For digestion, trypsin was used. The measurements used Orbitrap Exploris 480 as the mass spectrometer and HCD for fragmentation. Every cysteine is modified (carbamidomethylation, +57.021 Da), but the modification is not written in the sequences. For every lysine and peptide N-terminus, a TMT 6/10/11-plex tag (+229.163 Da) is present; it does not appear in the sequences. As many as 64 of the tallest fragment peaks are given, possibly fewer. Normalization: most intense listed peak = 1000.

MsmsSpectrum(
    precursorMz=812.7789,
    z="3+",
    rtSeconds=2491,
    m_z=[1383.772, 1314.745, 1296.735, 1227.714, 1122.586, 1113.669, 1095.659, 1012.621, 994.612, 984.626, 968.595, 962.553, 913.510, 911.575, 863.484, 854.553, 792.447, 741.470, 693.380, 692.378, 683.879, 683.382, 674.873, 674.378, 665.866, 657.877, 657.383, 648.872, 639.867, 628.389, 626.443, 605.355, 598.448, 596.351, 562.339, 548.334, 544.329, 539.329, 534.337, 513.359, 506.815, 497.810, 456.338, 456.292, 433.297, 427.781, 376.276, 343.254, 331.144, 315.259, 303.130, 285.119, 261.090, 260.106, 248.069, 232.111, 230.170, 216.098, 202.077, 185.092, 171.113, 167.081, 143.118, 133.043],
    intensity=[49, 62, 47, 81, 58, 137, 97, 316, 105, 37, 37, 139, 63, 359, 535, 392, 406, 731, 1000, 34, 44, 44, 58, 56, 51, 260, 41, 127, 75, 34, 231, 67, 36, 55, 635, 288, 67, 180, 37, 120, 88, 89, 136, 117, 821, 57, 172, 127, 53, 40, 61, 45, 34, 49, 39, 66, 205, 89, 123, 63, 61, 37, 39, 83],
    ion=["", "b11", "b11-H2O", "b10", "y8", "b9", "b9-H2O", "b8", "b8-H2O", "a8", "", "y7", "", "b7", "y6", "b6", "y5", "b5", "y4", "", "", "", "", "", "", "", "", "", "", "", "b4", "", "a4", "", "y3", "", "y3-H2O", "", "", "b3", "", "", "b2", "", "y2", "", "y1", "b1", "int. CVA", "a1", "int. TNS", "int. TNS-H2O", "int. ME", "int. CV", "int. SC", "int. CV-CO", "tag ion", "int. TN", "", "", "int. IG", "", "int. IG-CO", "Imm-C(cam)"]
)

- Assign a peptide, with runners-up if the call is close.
  IIGIDLGTTNSCVAVMEGK
Probability correct: 0.99

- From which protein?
  Chaperone protein DnaK (dnaK, A0A0N0ZVN3, Chryseobacterium indologenes), residues 4 to 22 (not unique: other genes encoding it, 1).

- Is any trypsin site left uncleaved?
  It has none.